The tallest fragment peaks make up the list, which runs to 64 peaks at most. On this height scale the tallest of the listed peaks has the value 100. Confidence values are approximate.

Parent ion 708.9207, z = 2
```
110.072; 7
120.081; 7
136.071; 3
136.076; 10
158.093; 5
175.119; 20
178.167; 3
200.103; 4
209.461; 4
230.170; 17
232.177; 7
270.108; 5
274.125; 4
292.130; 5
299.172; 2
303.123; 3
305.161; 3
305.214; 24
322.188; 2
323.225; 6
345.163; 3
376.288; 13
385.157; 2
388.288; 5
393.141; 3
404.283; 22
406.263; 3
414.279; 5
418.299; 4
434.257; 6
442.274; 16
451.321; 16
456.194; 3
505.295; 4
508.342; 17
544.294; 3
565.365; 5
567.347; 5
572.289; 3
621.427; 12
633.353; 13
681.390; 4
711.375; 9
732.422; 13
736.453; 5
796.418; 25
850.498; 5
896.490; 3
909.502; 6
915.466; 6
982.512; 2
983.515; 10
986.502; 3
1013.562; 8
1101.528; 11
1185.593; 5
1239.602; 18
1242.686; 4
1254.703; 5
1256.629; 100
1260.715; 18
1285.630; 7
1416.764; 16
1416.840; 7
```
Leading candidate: [TMTpro]-VYNDIGK[TMTpro] (almost certain, 99%)
Modifications: a TMTpro tag on the N-terminus and a TMTpro tag on K7 | Molecular formula: C52[13C]14H107N11[15N]4O18 | Calculated monoisotopic mass: 1415.8270 Da | Precursor error: -0.1 ppm | Intensity explained: 31% | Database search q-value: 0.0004 | Observed mass: 1415.827 Da | Order taken from the database: none
Assigned peaks: immonium Y (136.076), whole tag (305.214), a1+ (376.288), YND internal (393.141), b1+ (404.283), y1+ (451.321), y2+ (508.342), b2+ (567.347), y3+ (621.427), b3+ (681.390), y4+ (736.453), b4+ (796.418), y5+ (850.498), b5+ (909.502), y6+ (1013.562), p+ (1416.840)

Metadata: The sample comes from Homo sapiens. Cleavage enzyme: trypsin. What were the spectra measured on? Q Exactive HF-X. Charge deconvolution was applied to those fragments whose charge was readable.